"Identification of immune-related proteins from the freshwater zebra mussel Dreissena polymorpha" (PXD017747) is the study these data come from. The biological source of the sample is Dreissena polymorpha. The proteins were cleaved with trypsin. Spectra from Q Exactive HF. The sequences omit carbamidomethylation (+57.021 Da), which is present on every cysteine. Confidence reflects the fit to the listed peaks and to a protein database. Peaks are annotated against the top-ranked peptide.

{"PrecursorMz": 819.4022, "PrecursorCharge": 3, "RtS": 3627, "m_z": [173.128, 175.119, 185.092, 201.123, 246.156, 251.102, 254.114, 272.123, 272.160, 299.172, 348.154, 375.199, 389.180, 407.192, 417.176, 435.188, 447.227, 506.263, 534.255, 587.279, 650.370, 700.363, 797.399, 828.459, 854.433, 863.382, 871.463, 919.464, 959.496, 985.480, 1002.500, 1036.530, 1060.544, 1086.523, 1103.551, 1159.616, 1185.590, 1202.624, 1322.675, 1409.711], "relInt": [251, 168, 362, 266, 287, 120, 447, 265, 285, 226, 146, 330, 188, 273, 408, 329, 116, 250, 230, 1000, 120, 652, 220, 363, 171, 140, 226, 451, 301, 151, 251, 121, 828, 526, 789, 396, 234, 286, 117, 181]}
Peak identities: 175.119 y1 +R; 863.382 y6; 299.172 b3 +IAN; 797.399 b14^2+
Call: IANIPHDVQYVDIDHMYEQR (less likely, 25%); alternatively something else (more likely than not, 75%)
Measured neutral mass: 2455.185 Da